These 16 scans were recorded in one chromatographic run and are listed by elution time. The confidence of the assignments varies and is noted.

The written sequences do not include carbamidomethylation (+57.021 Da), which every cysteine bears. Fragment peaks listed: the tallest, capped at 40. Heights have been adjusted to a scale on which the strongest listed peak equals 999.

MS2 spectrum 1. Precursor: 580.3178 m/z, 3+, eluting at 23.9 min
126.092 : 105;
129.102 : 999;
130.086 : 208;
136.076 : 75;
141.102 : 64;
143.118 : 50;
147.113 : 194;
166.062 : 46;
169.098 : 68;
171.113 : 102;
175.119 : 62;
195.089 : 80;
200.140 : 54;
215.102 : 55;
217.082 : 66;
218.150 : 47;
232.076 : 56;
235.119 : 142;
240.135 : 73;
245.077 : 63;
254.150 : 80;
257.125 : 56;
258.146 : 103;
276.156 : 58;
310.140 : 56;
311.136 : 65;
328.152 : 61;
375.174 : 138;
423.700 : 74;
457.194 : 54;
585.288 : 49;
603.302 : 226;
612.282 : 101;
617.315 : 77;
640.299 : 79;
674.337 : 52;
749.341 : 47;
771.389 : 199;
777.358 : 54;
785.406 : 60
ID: KE(me)AVQQAAKPAPTEEK (35%)
Fragment matches: y1-H2O at 129.102 | y5 at 603.302 | y1-NH3 at 130.086 | y7 at 771.389 | y1 at 147.113 | y2-H2O at 258.146 | b2-H2O at 254.150 | int PTE at 328.152 | y2 at 276.156 | int PTE-H2O at 310.140 | int PTEE at 457.194 | y6 at 674.337 | y5-H2O at 585.288

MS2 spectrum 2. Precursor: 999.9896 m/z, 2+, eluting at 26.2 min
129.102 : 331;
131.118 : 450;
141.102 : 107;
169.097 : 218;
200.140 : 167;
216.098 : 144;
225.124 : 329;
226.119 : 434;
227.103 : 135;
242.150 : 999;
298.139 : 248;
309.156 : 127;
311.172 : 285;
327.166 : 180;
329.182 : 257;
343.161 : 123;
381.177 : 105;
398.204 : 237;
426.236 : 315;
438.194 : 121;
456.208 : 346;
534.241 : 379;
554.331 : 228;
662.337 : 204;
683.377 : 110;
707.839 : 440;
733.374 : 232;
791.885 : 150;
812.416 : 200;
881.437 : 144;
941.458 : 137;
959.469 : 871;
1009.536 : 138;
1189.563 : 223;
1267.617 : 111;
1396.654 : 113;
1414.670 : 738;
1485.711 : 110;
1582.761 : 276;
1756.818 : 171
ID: IQSSPAPQTEPEAKKEEE with an M+1 precursor (99%)
Explained intensity: 85% | From protein: Ion-translocating oxidoreductase complex subunit E (nqrD, Q73PG4) | Organism: Treponema denticola
Fragment matches: b2 at 242.150 | y8 at 959.469 | y12 at 1414.670 | y12 2+ at 707.839 | int PQ at 226.119 | y4 at 534.241 | int PQTE at 456.208 | b2-NH3 at 225.124 | int PEAK at 426.236 | b3-H2O at 311.172 | y14 at 1582.761 | b3 at 329.182 | int PEA at 298.139 | b4-H2O at 398.204 | y6 at 733.374 | int PEAKK at 554.331 | y10 at 1189.563 | int PA at 169.097 | y5 at 662.337 | int PQT at 327.166 | y16 at 1756.818 | int AK at 200.140 | y14 2+ at 791.885 | int QS at 216.098 | y8-H2O at 941.458 | int EP at 227.103 | int PQT-H2O at 309.156 | int SSPA at 343.161 | y12-H2O at 1396.654 | int PEAKKE at 683.377 | y13 at 1485.711 | int PA-CO at 141.102

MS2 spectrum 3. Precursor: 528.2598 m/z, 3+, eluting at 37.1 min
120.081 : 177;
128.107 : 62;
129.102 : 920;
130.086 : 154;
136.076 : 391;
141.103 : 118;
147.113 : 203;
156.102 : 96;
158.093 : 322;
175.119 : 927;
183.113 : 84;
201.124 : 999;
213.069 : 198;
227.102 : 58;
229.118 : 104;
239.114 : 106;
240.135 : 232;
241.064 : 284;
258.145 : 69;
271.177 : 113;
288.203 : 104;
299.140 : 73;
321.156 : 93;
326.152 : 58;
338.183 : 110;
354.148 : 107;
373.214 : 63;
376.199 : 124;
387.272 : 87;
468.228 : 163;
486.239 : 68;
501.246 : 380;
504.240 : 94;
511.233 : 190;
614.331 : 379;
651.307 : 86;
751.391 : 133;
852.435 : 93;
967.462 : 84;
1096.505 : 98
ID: DIEKEDTHIYYR with an M+1 precursor (99%)
Explained intensity: 57% | From protein: Uncharacterized protein (TDE_1470, Q73MN8) | Organism: Treponema denticola
Fragment matches: a2 at 201.124 | y1 at 175.119 | immonium Y at 136.076 | y3 at 501.246 | y4 at 614.331 | y1-NH3 at 158.093 | int EK-H2O at 240.135 | y5 at 751.391 | y5 2+ at 376.199 | y2 at 338.183 | int TH at 239.114 | b2 at 229.118 | y8 at 1096.505 | y2-NH3 at 321.156 | y6 at 852.435 | y7 at 967.462 | int EK at 258.145

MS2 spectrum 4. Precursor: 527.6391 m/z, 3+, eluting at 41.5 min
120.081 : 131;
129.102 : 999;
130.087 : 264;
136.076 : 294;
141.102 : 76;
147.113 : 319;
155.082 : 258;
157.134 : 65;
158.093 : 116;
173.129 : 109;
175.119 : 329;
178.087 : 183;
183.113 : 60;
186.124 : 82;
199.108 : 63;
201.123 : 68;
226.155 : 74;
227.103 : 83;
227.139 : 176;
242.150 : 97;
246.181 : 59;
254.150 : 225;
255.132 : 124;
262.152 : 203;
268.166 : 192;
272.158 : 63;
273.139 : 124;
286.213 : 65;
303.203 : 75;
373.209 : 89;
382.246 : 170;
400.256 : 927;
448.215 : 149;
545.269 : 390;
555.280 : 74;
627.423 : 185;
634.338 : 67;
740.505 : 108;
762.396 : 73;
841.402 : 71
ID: (+26)-LDGKDSAQIVKPGVK (85%)
Explained intensity: 52% | From protein: ABC transporter, periplasmic substrate-binding protein (TDE_0386, Q73QQ7) | Organism: Treponema denticola
Fragment matches: y1-H2O at 129.102 | y4 at 400.256 | y1 at 147.113 | y1-NH3 at 130.087 | int PGV at 254.150 | y6 at 627.423 | a2 at 227.139 | y4-H2O at 382.246 | b2 at 255.132 | y7 at 740.505 | y3 at 303.203 | b5 at 555.280 | b8 at 841.402 | y2 at 246.181

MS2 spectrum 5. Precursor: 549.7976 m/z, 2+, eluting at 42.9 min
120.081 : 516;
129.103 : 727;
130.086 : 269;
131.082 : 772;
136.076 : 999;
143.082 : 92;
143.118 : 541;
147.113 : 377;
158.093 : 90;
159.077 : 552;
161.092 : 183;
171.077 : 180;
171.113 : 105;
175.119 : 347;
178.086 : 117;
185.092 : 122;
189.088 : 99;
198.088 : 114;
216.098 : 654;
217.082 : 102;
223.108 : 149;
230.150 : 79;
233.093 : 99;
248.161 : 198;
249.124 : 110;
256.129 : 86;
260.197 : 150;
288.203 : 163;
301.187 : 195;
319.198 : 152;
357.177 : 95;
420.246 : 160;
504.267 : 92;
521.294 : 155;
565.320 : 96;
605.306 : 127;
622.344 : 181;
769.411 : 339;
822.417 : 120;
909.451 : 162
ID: SAGIFTTTATK with an M+1 precursor (99%)
Explained intensity: 64% | From protein: 3'-phosphate/5'-hydroxy nucleic acid ligase (TDE_0804, Q73PJ5) | Organism: Treponema denticola
Fragment matches: a2 at 131.082 | y1-H2O at 129.103 | b3 at 216.098 | b2 at 159.077 | int GI-CO at 143.118 | immonium F at 120.081 | y1 at 147.113 | y7 at 769.411 | y1-NH3 at 130.086 | y2 at 248.161 | y3-H2O at 301.187 | y6 at 622.344 | y4 at 420.246 | y5 at 521.294 | y3 at 319.198 | b3-H2O at 198.088 | int FT at 249.124 | int GI at 171.113 | y5-NH3 at 504.267 | y2-H2O at 230.150

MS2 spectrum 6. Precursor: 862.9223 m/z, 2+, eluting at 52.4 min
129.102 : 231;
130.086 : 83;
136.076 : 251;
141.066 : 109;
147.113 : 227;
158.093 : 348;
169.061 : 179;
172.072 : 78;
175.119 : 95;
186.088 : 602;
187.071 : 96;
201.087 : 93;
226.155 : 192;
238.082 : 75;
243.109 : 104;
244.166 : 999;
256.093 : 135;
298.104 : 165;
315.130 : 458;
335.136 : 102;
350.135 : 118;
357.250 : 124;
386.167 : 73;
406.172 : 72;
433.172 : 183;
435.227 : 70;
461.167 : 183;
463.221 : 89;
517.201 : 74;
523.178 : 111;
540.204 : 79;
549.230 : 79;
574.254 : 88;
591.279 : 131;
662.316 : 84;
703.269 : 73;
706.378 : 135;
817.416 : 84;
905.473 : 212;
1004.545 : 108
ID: NAEAGNYVAQEGYIPK with an M+1 precursor (99%)
Explained intensity: 79% | From protein: peptidylprolyl isomerase (TDE_1658, Q73M52) | Organism: Treponema denticola
Fragment matches: y2 at 244.166 | b2 at 186.088 | b3 at 315.130 | a2 at 158.093 | immonium Y at 136.076 | y1-H2O at 129.102 | y1 at 147.113 | y8 at 905.473 | y2-H2O at 226.155 | b2-NH3 at 169.061 | b3-NH3 at 298.104 | y6 at 706.378 | y3 at 357.250 | int EGY at 350.135 | y9 at 1004.545 | int AGN at 243.109 | int GNY at 335.136 | int EG at 187.071 | int AE at 201.087 | int EGYI at 463.221 | y7-NH3 at 817.416 | y1-NH3 at 130.086 | b6-NH3 at 540.204 | int GN at 172.072 | b4 at 386.167 | b7-NH3 at 703.269 | int AGNY at 406.172

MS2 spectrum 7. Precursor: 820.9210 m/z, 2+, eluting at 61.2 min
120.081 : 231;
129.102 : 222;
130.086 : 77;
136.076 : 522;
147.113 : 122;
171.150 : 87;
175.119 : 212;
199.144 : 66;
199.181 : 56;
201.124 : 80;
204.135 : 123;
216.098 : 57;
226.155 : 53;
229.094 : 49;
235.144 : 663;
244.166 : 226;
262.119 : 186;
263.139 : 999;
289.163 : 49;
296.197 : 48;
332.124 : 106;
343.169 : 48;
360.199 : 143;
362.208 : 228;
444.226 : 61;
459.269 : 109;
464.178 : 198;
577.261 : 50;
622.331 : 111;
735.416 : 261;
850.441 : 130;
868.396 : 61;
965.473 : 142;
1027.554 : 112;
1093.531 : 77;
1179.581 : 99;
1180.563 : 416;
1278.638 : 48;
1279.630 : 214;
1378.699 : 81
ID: VYVVSQN(deam)DLYVANR (99%)
Explained intensity: 68% | From protein: Lipoprotein, putative (TDE_1072, Q73NT0) | Organism: Treponema denticola
Fragment matches: b2 at 263.139 | a2 at 235.144 | immonium Y at 136.076 | y10 at 1180.563 | y6 at 735.416 | b3 at 362.208 | y11 at 1279.630 | y1 at 175.119 | y3 at 360.199 | y8 at 965.473 | y7 at 850.441 | y5 at 622.331 | y4 at 459.269 | int VV-CO at 171.150 | y12 at 1378.699 | y9 at 1093.531 | int VV at 199.144 | int SQ at 216.098 | y2 at 289.163 | y3-NH3 at 343.169

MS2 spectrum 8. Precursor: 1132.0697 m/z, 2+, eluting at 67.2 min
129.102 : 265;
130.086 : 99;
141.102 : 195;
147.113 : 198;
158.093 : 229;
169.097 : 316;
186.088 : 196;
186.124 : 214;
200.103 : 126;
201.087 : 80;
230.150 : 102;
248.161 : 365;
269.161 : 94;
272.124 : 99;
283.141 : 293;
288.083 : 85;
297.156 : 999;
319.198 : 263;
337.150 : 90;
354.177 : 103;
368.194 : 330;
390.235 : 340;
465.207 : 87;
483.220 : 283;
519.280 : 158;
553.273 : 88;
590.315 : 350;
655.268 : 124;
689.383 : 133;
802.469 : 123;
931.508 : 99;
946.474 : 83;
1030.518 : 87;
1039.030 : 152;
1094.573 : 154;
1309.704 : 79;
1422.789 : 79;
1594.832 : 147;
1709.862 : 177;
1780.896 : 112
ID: NAPAQAN(deam)GDLSKYELVAEAATK with an M+1 precursor (90%)
Explained intensity: 94% | From protein: Lipoprotein (TDE_1190, Q73NG3) | Organism: Treponema denticola
Fragment matches: int PAQ at 297.156 | y2 at 248.161 | y6 at 590.315 | y4 at 390.235 | int APAQ at 368.194 | int AP at 169.097 | b3 at 283.141 | int PAQAN(deam) at 483.220 | y1-H2O at 129.102 | y3 at 319.198 | a2 at 158.093 | y1 at 147.113 | b2 at 186.088 | int AP-CO at 141.102 | y16 at 1709.862 | y5 at 519.280 | y10 at 1094.573 | y20 2+ at 1039.030 | y15 at 1594.832 | y7 at 689.383 | int AQ at 200.103 | y8 at 802.469 | y17 at 1780.896 | b4 at 354.177 | y2-H2O at 230.150 | y1-NH3 at 130.086 | y9 at 931.508 | int AEA at 272.124 | b4-NH3 at 337.150 | b6 at 553.273 | b5-NH3 at 465.207 | y20-NH3 2+ at 1030.518 | int N(deam)GD at 288.083 | y18-NH3 2+ at 946.474 | int AE at 201.087 | y12 at 1309.704 | y13 at 1422.789

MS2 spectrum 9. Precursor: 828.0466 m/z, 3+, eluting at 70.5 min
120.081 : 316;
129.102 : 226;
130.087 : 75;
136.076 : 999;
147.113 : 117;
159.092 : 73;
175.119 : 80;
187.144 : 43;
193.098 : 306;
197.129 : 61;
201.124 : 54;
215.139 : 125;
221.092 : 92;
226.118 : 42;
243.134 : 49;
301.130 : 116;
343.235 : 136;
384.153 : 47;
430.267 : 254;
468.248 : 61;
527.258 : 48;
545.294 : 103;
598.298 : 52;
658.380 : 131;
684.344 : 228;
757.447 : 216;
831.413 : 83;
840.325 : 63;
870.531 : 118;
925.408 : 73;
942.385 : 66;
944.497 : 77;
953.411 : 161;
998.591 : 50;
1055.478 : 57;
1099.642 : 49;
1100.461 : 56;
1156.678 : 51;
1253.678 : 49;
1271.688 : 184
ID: YHQEAN(-nh3)GGIFVDIINDDAHDAGK (30%); else YHQ(-nh3)EANGGIFVDIINDDAHDAGK (5%)
Positional isomers that this scan does not fully resolve.
Fragment matches (top candidate): immonium Y at 136.076 | immonium F at 120.081 | y1-H2O at 129.102 | b9 at 953.411 | y1 at 147.113 | b2 at 301.130 | y1-NH3 at 130.087 | y9 at 942.385 | b8 at 840.325 | y10 at 1055.478 | y6 at 598.298 | y5 at 527.258

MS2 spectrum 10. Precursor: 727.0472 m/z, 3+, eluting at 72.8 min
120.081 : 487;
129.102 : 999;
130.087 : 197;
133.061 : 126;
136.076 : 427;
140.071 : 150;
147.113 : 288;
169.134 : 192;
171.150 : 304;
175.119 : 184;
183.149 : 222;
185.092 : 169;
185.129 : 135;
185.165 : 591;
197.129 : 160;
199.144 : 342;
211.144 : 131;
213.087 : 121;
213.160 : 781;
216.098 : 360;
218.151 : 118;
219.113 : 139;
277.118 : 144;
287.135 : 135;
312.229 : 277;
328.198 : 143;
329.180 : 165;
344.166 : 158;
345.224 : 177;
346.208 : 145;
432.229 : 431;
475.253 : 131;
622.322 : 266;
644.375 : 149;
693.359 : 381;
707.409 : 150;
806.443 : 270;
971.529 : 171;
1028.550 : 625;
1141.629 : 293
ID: ETGLKPVM(ox)LDDGVIAFEQAK with an M+2 precursor (90%)
Explained intensity: 37% | From protein: Flavin reductase like domain-containing protein (TDE_2093, Q73KX4) | Organism: Treponema denticola
Fragment matches: y1-H2O at 129.102 | immonium F at 120.081 | y6 at 693.359 | y1 at 147.113 | y7 at 806.443 | y5 at 622.322 | y1-NH3 at 130.087 | y3-NH3 at 329.180 | int PVM(ox) at 344.166 | b7-H2O at 707.409 | y3 at 346.208 | y3-H2O at 328.198 | y4 at 475.253 | b2-H2O at 213.087 | y2 at 218.151

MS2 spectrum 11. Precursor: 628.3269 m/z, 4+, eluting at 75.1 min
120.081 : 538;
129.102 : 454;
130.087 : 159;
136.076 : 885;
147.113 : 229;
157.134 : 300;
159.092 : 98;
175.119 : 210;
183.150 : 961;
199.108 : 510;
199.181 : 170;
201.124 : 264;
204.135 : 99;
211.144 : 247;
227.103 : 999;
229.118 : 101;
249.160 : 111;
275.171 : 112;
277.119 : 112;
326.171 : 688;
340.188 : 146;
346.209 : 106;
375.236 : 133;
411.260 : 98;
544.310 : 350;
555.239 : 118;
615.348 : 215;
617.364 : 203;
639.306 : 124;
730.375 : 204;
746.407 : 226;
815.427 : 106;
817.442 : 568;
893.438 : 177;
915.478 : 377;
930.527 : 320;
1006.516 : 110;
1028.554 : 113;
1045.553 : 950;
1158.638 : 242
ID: SKDKGADLFEEGLIIYDAPTAAGK with an M+1 precursor (90%)
Explained intensity: 36% | From protein: Flavodoxin (TDE_0163, Q73RC7) | Organism: Treponema denticola
Fragment matches: immonium Y at 136.076 | immonium F at 120.081 | b2-NH3 at 199.108 | y1-H2O at 129.102 | y6 at 544.310 | y1 at 147.113 | y7 at 615.348 | y8 at 730.375 | y9 at 893.438 | y1-NH3 at 130.087 | b12 2+ at 639.306 | y3 at 275.171 | y10 at 1006.516 | b8 at 815.427 | y4 at 346.209 | y2 at 204.135

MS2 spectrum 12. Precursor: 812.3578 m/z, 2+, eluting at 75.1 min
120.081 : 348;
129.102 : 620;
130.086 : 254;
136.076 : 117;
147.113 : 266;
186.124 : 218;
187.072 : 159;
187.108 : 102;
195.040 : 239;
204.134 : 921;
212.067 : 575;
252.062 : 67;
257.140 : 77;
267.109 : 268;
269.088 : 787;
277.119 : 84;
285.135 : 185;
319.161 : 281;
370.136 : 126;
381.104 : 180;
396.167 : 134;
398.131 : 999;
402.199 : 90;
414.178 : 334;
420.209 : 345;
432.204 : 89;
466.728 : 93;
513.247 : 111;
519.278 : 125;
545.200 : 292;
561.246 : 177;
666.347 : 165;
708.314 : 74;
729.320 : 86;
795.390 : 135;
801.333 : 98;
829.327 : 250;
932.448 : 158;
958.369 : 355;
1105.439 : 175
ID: N(-nh3)NGEFFHEFVTDGK (35%); else NN(-nh3)GEFFHEFVTDGK (35%)
Positional isomers that this scan does not fully resolve.
Fragment matches (top candidate): b4 at 398.131 | y2 at 204.134 | b3 at 269.088 | y1-H2O at 129.102 | b2 at 212.067 | b8 at 958.369 | immonium F at 120.081 | y4 at 420.209 | int FHE at 414.178 | b5 at 545.200 | y3 at 319.161 | int HE at 267.109 | y1 at 147.113 | y1-NH3 at 130.086 | b7 at 829.327 | b2-NH3 at 195.040 | y2-H2O at 186.124 | int FH at 285.135 | b4-NH3 at 381.104 | int EFFH at 561.246 | b9 at 1105.439 | y6 at 666.347 | int GE at 187.072 | y8 at 932.448 | y7 at 795.390 | int FHE-H2O at 396.167 | a4 at 370.136 | y5 at 519.278 | int HEFV at 513.247 | y2-NH3 at 187.108 | a7 at 801.333 | y8 2+ at 466.728 | y4-H2O at 402.199 | int FFH at 432.204 | int EF at 277.119 | int FH-CO at 257.140 | b3-NH3 at 252.062

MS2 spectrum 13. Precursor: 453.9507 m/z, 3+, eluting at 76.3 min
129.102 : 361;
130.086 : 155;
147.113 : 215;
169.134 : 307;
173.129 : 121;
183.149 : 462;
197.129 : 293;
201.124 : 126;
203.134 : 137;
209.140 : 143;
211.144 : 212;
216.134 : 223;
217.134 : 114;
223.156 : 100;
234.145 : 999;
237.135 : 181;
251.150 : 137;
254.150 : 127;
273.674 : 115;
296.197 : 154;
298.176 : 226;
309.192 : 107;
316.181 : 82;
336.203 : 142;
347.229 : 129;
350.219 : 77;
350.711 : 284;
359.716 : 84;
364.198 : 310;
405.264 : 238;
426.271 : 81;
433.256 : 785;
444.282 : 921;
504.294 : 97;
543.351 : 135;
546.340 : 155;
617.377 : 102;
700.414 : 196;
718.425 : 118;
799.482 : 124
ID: PVVHIATVVPISK (99%)
Explained intensity: 92% | From protein: Glycine reductase complex selenoprotein GrdB2 (grdB-2, Q73KU8) | Organism: Treponema denticola
Fragment matches: y2 at 234.145 | y4 at 444.282 | b4 at 433.256 | int PI-CO at 183.149 | y1-H2O at 129.102 | a2 at 169.134 | b2 at 197.129 | b7-H2O 2+ at 350.711 | a4 at 405.264 | int PIS at 298.176 | y2-H2O at 216.134 | y1 at 147.113 | int PI at 211.144 | b7-H2O at 700.414 | int VH at 237.135 | y1-NH3 at 130.086 | b5 at 546.340 | b3 at 296.197 | int VH-CO at 209.140 | int VVH at 336.203 | int HI at 251.150 | y5 at 543.351 | y3 at 347.229 | int TV at 201.124 | b8-H2O at 799.482 | int TV-CO at 173.129 | b7 at 718.425 | b5 2+ at 273.674 | b4 2+ at 217.134 | b6 2+ at 309.192 | b6 at 617.377 | int HI-CO at 223.156 | b7 2+ at 359.716 | y4-H2O at 426.271 | int VHI at 350.219

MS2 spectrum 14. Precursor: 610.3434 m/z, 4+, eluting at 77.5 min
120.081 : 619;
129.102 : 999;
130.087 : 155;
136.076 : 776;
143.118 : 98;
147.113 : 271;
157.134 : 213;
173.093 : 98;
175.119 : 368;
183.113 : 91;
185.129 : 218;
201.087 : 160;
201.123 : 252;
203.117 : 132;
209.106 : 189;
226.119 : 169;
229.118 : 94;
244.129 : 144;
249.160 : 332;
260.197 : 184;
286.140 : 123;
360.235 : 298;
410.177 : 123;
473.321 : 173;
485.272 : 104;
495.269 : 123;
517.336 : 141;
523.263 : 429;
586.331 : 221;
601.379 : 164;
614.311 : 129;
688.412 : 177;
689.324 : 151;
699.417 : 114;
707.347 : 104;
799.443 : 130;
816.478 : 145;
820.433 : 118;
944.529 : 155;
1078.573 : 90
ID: AHSGGIPSIIALNKDFAEVGSIIK with an M+1 precursor (90%)
Explained intensity: 47% | From protein: Transglutaminase-like domain protein (TDE_0089, Q73RJ9) | Organism: Treponema denticola
Fragment matches: y1-H2O at 129.102 | immonium F at 120.081 | b6 at 523.263 | y1 at 147.113 | b2 at 209.106 | y2 at 260.197 | int VGS-H2O at 226.119 | y1-NH3 at 130.087 | y8 at 816.478 | int VGS at 244.129 | y5 at 517.336 | a6 at 495.269 | int EVG at 286.140 | b5 at 410.177 | b9 at 820.433 | b8 at 707.347 | y10 at 1078.573

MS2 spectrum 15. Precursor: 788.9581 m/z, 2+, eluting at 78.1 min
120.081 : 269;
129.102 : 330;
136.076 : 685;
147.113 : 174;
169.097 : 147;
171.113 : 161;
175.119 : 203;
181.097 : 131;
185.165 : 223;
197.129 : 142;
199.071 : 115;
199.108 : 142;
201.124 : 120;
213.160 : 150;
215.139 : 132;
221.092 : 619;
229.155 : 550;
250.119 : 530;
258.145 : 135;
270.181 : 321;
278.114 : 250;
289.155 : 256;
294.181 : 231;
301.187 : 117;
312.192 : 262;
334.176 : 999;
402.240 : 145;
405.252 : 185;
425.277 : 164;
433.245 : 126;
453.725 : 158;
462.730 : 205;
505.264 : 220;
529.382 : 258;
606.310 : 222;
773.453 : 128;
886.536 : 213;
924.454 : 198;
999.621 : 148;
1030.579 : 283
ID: YGLVLPTLLTTEQK with an M+1 precursor (99%)
Explained intensity: 49% | From protein: Uncharacterized protein (TDE_2751, Q73J25) | Organism: Treponema denticola
Fragment matches: b3 at 334.176 | immonium Y at 136.076 | b2 at 221.092 | y1-H2O at 129.102 | int GLV at 270.181 | y9 at 1030.579 | int LPT at 312.192 | int LPT-H2O at 294.181 | y5 at 606.310 | y4 at 505.264 | a4 at 405.252 | y1 at 147.113 | int LPTL at 425.277 | y2-NH3 at 258.145 | b4 at 433.245

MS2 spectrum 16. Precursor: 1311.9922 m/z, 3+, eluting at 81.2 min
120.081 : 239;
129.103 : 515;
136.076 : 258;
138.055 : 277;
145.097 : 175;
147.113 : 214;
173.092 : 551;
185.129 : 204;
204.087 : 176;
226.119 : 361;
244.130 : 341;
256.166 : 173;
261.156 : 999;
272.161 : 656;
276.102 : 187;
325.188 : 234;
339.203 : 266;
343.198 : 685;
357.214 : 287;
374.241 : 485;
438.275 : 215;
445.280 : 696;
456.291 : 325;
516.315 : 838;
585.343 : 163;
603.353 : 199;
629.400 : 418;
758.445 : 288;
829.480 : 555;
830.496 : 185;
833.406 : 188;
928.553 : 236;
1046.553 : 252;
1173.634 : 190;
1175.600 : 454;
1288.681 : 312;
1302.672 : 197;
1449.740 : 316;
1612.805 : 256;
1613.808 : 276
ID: TAVALFADKEEIGSVGNTGM(ox)QALYFENMVAEIAALNK with an M+2 precursor (95%)
Explained intensity: 87% | From protein: M18 family aminopeptidase (TDE_2589, Q73K28) | Organism: Treponema denticola
Fragment matches: y2 at 261.156 | y5 at 516.315 | y4 at 445.280 | b4 at 343.198 | b3 at 272.161 | y8 at 829.480 | b2 at 173.092 | y1-H2O at 129.103 | y3 at 374.241 | b11 at 1175.600 | y6 at 629.400 | y2-NH3 at 244.130 | y13 at 1449.740 | b12 at 1288.681 | y7 at 758.445 | y3-NH3 at 357.214 | y14 iso1 at 1613.808 | immonium Y at 136.076 | y14 at 1612.805 | b10 at 1046.553 | immonium F at 120.081 | y9 at 928.553 | b4-H2O at 325.188 | b5-H2O at 438.275 | y1 at 147.113 | int AL at 185.129 | b6 at 603.353 | y12 at 1302.672 | y11 at 1173.634 | int M(ox)Q at 276.102 | a2 at 145.097 | int IAA at 256.166 | b6-H2O at 585.343

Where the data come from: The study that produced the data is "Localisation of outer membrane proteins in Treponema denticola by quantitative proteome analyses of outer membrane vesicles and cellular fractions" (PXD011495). Species sampled: Treponema denticola ATCC 35405. SDS-PAGE for 6 min, in-gel trypsin digestion, Orbitrap (Q Exactive) LC-MS/MS, label-free quantification with MaxQuant. Recorded for this sample: strain: ATCC 35405. The protease here was trypsin. For these measurements the instrument was Q Exactive and fragmentation was done by HCD.